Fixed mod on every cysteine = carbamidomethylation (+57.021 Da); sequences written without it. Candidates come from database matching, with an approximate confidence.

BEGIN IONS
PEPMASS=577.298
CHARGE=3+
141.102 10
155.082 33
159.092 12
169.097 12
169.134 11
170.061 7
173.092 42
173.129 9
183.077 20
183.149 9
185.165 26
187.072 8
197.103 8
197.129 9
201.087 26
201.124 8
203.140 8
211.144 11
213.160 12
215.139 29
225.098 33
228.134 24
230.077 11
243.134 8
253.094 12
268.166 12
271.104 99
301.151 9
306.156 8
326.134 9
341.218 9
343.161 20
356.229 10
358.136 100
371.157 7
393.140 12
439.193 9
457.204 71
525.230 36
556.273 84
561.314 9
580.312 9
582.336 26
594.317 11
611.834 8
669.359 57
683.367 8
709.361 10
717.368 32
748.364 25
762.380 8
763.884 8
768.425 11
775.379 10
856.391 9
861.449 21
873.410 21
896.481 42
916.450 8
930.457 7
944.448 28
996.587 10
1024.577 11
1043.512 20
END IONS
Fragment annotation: a2 173.092; b2-H2O 183.077; VI-CO internal 185.165; SH-CO internal 197.103; b2 201.087; VI internal 213.160; SH internal 225.098; IN internal 228.134; ND internal 230.077; y2-H2O 253.094; y2 271.104; GAVI internal 341.218; IND internal 343.161; KGAV internal 356.229; y3 358.136; NDY internal 393.140; y4-H2O 439.193; y4 457.204; b5-H2O 525.230; y5 556.273; y6 669.359; y7 768.425; b8-H2O 873.410; y9 896.481; b9-H2O 944.448; y10 1024.577; b10-H2O 1043.512
Rank 1: EAINDYKGAVIVVSHD [0.99]
Modifications: none
Backbone bonds with an ion: 9 of 15
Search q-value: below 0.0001
Protein: ATP-binding cassette sub-family F member 1 (Abcf1, Q6P542)
Location: 775-790
Observed mass: 1728.872 Da
Order not fixed by the main ion series: E1-A2, I3-Y6, G8-A9, H15-D16

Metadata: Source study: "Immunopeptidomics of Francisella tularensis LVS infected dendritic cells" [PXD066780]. The peptides were analyzed without enzymatic digestion. The data come from Q Exactive.